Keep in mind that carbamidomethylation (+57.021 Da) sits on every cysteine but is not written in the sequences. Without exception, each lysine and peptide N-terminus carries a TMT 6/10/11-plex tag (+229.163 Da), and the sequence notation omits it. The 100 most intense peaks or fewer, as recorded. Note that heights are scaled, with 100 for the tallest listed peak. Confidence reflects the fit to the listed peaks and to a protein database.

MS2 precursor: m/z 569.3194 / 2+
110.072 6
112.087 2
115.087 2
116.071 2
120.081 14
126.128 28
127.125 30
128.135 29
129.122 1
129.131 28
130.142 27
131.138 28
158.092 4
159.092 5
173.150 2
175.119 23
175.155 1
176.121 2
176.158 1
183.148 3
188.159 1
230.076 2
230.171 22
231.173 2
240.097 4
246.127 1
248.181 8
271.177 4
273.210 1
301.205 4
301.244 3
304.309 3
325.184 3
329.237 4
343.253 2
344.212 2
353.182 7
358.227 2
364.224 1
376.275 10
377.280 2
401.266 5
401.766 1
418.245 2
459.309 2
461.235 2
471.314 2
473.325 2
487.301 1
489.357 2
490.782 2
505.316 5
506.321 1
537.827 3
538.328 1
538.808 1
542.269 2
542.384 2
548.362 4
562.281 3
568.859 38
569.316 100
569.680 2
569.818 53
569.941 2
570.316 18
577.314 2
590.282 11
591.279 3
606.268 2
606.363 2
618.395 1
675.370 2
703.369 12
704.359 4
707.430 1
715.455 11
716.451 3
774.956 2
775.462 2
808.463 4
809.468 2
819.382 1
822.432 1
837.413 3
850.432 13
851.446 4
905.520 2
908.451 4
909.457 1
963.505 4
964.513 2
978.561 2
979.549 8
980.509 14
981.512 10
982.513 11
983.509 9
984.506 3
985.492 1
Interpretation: ACELFLR [0.99]
Formula: C48[13C]4H85N12[15N]O13S; Calculated mass: 1136.6215 Da; Precursor mass error: +2.4 ppm; Share of listed intensity explained: 65%; Bonds covered: 6 of 6; Source protein: Exocyst complex component 8 (Exoc8, O54924); Organism: Rattus norvegicus; Precursor neutral mass: 1136.624 Da; Order not shown by the fragments: none
Identified fragments:
imm(R-NH3)	112.087
imm(F)	120.081
tag reporter	126.128
tag reporter	127.125
tag reporter	128.135
tag reporter	129.131
tag reporter	130.142
tag reporter	131.138
y1-NH3	158.092
y1	175.119
y1+i	176.121
whole tag	230.171
whole tag+i	231.173
y2-NH3	271.177
a1	273.210
b1	301.205
y3-NH3	418.245
b2	461.235
y4	548.362
a3	562.281
prec(2+)	569.316
prec(2+)+i	569.818
prec(2+)+2i	570.316
b3	590.282
a4	675.370
b4	703.369
a5	822.432
y6	837.413
b5	850.432
b6	963.505
b6+i	964.513

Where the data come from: Sample source (organism): Rattus norvegicus. Experimental condition: material: adenohypophysis; multiplexed conditions: negative control and GnRH (gonadorelin) treated. The proteins were cleaved with trypsin. The fragmentation method was HCD, and the measurements were made on Q Exactive HF.